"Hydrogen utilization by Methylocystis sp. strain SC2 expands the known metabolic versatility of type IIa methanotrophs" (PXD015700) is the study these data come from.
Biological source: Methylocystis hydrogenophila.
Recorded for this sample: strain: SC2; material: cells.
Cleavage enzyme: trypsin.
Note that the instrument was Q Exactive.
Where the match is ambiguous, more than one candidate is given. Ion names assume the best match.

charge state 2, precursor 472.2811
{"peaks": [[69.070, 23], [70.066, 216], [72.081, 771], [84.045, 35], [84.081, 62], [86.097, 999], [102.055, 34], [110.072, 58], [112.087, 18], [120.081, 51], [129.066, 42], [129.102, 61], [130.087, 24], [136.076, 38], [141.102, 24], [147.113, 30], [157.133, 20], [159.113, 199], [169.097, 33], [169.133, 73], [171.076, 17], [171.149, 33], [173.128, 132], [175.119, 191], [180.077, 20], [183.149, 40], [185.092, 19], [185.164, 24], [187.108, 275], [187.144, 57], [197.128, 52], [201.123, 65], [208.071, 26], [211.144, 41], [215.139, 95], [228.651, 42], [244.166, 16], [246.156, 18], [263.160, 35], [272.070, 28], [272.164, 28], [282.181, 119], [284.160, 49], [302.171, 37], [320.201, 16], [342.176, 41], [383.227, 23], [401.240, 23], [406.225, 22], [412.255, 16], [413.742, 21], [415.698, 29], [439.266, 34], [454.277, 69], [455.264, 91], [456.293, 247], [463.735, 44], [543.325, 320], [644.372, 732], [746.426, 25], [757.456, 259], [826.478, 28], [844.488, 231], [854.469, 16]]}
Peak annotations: 175.119: y1 +R | 246.156: y2 +A | 456.293: y4 +PI | 228.651: y4++ | 543.325: y5 +S | 272.164: y5++ | 644.372: y6 +T | 757.456: y7 +I | 844.488: y8 +S | 187.108: b2 +VS | 401.240: b4 +IT | 439.266: y4-NH3 | 263.160: y5-H2O++ | 826.478: y8-H2O | 413.742: y8-H2O++ | 169.097: b2-H2O | 282.181: b3-H2O | 383.227: b4-H2O | 159.113: a2 | 173.128: internal SI-CO | 183.149: internal PI-CO | 185.092: internal SP | 187.144: internal IT-CO | 197.128: internal IT-H2O | 201.123: internal SI | 211.144: internal PI | 215.139: internal IT | 284.160: internal SIT-H2O | 302.171: internal SIT | 70.066: immonium P | 72.081: immonium V | 86.097: immonium L/I | 112.087: immonium R-NH3
Suggested sequence: VSITSPIAR
P(correct): 60%
Next best: VSLTSPIAR 35%
The I/L forms fit the peaks equally well.